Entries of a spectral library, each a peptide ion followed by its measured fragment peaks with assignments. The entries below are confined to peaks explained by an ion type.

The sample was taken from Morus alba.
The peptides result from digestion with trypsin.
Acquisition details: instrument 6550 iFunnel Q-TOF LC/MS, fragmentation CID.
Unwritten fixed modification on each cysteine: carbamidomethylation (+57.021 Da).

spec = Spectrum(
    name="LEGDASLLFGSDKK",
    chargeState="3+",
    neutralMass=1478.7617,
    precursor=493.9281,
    peakList={86.096: (999, "imm. L/I"), 102.053: (148, "imm. E"), 120.079: (111, "imm. F"), 215.138: (281, "a2+"), 243.132: (220, "b2+"), 275.204: (161, "y2+"), 300.152: (62, "b3+"), 341.183: (178, "y6++"), 394.211: (100, "y11+++"), 397.717: (86, "y7++"), 533.300: (90, "y10++"), 619.320: (586, "y12++"), 681.358: (189, "y6+"), 683.841: (118, "y13++"), 686.336: (84, "b7+"), 794.440: (126, "y7+"), 907.539: (57, "y8+")}
)
Match confidence: near certain, 99%

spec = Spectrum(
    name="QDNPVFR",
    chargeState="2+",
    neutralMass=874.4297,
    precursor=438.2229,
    peakList={70.065: (226, "imm. P"), 84.043: (183, "imm. Q-NH3"), 87.054: (157, "imm. N"), 101.071: (148, "a1+"), 175.117: (136, "y1+"), 227.066: (190, "b2-NH3+"), 259.661: (504, "y4++"), 322.186: (417, "y2+"), 341.107: (135, "b3-NH3+"), 358.134: (137, "b3+"), 421.255: (149, "y3+"), 429.217: (999, "parent-H2O++"), 429.714: (352, "parent-NH3++"), 518.307: (459, "y4+"), 537.240: (136, "b5-NH3+"), 632.344: (276, "y5+"), 747.380: (146, "y6+")}
)
Match confidence: near certain, 99%

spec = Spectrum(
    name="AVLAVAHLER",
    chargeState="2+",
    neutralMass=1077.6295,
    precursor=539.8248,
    peakList={86.096: (290, "imm. L/I"), 110.070: (126, "imm. H"), 143.116: (999, "a2+"), 171.110: (391, "b2+"), 284.192: (168, "b3+"), 355.234: (118, "b4+"), 454.765: (111, "y8++"), 504.295: (177, "y9++"), 554.292: (169, "y4+"), 625.336: (213, "y5+"), 724.404: (239, "y6+"), 908.542: (145, "y8+")}
)
Match confidence: near certain, 99%